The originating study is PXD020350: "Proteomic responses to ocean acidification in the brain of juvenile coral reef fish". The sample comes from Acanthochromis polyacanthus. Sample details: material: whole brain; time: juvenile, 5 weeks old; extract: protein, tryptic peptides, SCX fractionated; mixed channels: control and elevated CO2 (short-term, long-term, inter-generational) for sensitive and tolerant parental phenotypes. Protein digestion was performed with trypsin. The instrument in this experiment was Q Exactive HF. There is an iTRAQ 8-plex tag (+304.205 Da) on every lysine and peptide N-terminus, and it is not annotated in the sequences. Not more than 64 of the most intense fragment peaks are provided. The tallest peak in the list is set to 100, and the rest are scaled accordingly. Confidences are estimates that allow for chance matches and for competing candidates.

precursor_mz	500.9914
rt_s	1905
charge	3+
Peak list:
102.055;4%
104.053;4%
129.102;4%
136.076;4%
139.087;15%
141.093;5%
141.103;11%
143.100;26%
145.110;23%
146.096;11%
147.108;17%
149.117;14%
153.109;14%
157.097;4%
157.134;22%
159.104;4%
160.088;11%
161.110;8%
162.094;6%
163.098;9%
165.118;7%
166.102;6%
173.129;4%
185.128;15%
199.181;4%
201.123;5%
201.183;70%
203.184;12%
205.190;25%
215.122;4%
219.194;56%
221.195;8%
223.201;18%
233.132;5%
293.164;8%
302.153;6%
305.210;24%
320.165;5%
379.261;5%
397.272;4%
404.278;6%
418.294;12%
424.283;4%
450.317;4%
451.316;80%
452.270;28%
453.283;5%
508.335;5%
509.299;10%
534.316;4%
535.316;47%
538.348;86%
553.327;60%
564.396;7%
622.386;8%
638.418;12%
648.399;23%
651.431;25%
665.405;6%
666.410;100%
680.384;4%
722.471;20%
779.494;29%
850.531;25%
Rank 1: FTIIALSK
Confidence: 0.99
Precursor error: -0.9 ppm; Intensity explained: 52%; Cleavages seen: 6 of 7; Protein match: Ubiquitin carboxyl-terminal hydrolase (A0A3Q1FN81); Taxon: Acanthochromis polyacanthus; Order taken from the database: F1-T2
Peak assignments:
mz,ion
157.134,internal IA-CO
173.129,internal LS-CO
185.128,internal IA
201.123,internal LS
305.210,intact tag
424.283,a1
451.316,y1
535.316,b2-H2O
538.348,y2
553.327,b2
638.418,a3
648.399,b3-H2O
651.431,y3
666.410,b3
722.471,y4
779.494,b4
850.531,b5